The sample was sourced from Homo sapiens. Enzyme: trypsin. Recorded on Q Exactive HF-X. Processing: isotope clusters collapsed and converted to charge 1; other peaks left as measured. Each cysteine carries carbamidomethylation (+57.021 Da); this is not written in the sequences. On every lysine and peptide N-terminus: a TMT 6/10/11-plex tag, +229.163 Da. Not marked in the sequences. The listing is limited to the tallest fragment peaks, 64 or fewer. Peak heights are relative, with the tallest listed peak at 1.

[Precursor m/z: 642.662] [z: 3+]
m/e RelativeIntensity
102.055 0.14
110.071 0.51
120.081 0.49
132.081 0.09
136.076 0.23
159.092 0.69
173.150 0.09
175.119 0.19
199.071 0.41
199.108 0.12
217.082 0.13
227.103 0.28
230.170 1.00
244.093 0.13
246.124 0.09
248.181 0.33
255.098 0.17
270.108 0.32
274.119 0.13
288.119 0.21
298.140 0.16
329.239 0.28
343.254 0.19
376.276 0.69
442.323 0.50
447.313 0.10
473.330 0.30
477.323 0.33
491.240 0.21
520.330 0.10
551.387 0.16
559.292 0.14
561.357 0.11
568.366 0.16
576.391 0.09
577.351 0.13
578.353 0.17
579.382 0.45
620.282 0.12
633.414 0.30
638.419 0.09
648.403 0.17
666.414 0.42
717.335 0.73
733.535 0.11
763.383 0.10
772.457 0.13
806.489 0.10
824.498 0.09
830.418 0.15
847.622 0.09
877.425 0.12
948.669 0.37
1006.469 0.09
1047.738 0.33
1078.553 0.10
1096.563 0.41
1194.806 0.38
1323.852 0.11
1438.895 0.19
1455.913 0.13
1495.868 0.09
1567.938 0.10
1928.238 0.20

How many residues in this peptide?
14 residues.

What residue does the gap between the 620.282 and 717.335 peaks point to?
The peaks are 97.053 apart, matching proline (P) with residue mass 97.053.

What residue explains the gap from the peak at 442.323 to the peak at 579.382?
The spacing of 137.059 matches histidine (H), whose residue mass is 137.059.

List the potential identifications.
{"VLHSWEDIPEVGCR": 0.99}

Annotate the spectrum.
- 102.055: Imm-E
- 110.071: Imm-H
- 159.092: Imm-W
- 175.119: y1
- 230.170: whole tag
- 246.124: y4 2+
- 329.239: b1
- 442.323: b2
- 491.240: y4
- 551.387: a3
- 579.382: b3
- 620.282: y5
- 638.419: a4
- 648.403: b4-H2O
- 666.414: b4
- 717.335: y6
- 830.418: y7
- 1078.553: b7-H2O
- 1096.563: b7